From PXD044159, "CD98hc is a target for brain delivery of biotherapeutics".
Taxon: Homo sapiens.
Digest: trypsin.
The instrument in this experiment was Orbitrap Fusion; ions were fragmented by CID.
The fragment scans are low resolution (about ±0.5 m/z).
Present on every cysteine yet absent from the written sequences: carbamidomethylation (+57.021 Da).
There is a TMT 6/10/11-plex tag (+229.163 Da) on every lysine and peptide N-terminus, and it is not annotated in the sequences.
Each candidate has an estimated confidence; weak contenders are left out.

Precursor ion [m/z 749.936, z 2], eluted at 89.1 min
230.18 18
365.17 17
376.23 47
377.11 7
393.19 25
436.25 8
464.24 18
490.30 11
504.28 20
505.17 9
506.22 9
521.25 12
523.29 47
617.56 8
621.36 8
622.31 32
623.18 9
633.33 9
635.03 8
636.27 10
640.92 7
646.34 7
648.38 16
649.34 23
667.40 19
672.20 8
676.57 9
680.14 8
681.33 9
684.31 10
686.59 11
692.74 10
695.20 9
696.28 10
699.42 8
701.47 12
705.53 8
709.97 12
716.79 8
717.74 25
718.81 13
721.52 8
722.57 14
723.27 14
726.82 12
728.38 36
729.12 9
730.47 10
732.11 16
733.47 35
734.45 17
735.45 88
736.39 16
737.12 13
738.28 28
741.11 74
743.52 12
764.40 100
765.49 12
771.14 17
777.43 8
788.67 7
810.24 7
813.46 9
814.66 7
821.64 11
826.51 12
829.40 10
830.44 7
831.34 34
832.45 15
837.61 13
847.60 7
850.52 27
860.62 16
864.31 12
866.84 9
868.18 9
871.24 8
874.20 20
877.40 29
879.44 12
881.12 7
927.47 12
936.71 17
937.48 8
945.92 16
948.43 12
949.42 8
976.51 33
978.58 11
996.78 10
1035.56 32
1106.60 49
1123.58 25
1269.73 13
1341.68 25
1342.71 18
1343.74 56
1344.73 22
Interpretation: YAGQDIVFK [99%]
Theoretical neutral mass: 1497.8597 Da
Explained intensity: 42%
Bond coverage: 8 of 8
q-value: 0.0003
Protein: Kinesin-like protein KIF13B (KIF13B, Q9NQT8)
Stretches of unproven order: none
Fragment assignments: 376.23 (y(1)) | 523.29 (y(2)) | 622.31 (y(3)) | 735.45 (y(4)) | 850.52 (y(5)) | 978.58 (y(6)) | 1035.56 (y(7)) | 1106.60 (y(8)) | 393.19 (b(1)) | 464.24 (b(2)) | 521.25 (b(3)) | 649.34 (b(4)) | 764.40 (b(5)) | 877.40 (b(6)) | 976.51 (b(7)) | 1123.58 (b(8)) | 365.17 (a(1)) | 436.25 (a(2)) | 621.36 (a(4)) | 741.11 (parent-H2O^2) | 377.11 (y(1) 13C) | 623.18 (y(3) 13C) | 736.39 (y(4) 13C) | 765.49 (b(5) 13C)